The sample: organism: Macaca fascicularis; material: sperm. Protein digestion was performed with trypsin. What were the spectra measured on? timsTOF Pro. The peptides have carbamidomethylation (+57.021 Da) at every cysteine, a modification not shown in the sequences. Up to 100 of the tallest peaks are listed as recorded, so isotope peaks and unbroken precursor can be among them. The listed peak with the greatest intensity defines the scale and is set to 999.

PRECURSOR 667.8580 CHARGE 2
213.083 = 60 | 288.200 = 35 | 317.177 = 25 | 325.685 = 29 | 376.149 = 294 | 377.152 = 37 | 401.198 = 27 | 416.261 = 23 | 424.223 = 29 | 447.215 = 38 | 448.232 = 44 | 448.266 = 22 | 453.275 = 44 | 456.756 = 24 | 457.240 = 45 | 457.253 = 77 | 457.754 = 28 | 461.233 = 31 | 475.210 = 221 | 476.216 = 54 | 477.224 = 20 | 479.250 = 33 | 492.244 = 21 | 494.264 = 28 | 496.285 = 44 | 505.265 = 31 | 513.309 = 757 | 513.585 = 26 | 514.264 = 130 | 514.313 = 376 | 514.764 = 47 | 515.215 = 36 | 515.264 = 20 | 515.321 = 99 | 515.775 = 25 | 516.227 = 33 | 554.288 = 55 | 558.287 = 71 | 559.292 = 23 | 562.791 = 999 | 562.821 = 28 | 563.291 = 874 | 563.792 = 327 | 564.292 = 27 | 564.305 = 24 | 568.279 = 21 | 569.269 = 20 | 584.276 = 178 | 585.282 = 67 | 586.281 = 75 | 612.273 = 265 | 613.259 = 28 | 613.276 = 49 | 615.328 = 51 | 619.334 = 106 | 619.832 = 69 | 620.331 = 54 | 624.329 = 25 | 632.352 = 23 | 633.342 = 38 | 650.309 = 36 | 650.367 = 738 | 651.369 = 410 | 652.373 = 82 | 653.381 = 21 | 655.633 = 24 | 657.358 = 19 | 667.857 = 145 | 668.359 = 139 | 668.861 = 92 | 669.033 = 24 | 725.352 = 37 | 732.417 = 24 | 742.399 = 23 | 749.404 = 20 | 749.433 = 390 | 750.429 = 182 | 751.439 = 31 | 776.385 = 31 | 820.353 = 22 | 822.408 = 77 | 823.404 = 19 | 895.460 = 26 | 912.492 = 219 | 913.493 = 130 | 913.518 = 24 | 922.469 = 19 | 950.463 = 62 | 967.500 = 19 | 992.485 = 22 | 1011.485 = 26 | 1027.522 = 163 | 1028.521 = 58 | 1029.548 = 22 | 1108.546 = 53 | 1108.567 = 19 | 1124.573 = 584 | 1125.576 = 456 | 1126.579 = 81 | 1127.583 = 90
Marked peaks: 288.200 y2 +LR, 416.261 y3 +Q, 513.309 y4 +P, 650.367 y5 +H, 325.685 y5²⁺, 749.433 y6 +V, 912.492 y7 +Y, 456.756 y7²⁺, 1027.522 y8 +D, 514.264 y8²⁺, 1124.573 y9 +P, 562.791 y9²⁺, 619.334 y10²⁺ +L, 586.281 b5, 822.408 b7 +VH, 496.285 y4-NH3, 633.342 y5-NH3, 317.177 y5-NH3²⁺, 558.287 a5, 667.857 precursor²⁺, 213.083 int PD, 376.149 int PDY, 612.273 int PDYVH, 377.152 int PDY+i, 514.313 y4+i, 514.764 y8²⁺+i, 515.264 y8²⁺+2i, 559.292 a5+i, 563.291 y9²⁺+i, 563.792 y9²⁺+2i, 564.292 y9²⁺+3i, 613.276 int PDYVH+i, 619.832 y10²⁺+i, 620.331 y10²⁺+2i, 651.369 y5+i, 652.373 y5+2i, 653.381 y5+3i, 668.359 precursor²⁺+i, 668.861 precursor²⁺+2i, 913.493 y7+i, 1028.521 y8+i, 1125.576 y9+i, 1126.579 y9+2i, 1127.583 y9+3i
Best match: PLPDYVHPQLR
Certainty: 99%
Mods: none
Molecular formula: C62H95N17O16
Share of listed intensity explained: 79%
Neutral mass: 1333.701 Da
Residues whose order the peaks leave open: L10-R11